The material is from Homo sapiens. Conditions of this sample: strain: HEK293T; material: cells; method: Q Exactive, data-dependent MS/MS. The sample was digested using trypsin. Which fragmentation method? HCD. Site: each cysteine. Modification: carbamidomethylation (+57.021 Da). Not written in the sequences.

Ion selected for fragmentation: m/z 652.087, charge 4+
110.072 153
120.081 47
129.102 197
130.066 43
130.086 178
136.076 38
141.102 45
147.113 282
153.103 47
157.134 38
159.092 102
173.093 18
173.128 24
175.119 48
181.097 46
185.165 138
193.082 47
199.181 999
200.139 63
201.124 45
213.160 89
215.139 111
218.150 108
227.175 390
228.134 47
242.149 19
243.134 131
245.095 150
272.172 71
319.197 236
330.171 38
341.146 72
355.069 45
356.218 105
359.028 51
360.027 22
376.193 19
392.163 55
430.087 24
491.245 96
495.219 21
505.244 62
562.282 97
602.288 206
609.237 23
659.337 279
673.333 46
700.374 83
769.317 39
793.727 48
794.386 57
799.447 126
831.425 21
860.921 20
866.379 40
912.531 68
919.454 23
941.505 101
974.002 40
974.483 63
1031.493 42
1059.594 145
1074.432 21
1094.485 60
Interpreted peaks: 147.113 (y1 +K); 218.150 (y2 +A); 319.197 (y3 +T); 491.245 (y5 +GD); 562.282 (y6 +A); 659.337 (y7 +P); 330.171 (y7 2+); 793.727 (y21 3+); 831.425 (y22 3+ +L); 227.175 (b2 +IL); 356.218 (b3 +E); 974.002 (b16 2+); 129.102 (y1-H2O); 130.086 (y1-NH3); 200.139 (y2-H2O); 201.124 (y2-NH3); 199.181 (a2); 173.093 (TA internal); 215.139 (LE-CO internal); 243.134 (LE internal); 341.146 (PAGD internal); 110.072 (H immonium)
Best candidate: ILELEEENDRLRAEVHPAGDTAK (prob. 0.90)
Calculated monoisotopic mass: 2604.3144 Da
Bonds covered: 9 of 22
Observed mass: 2604.319 Da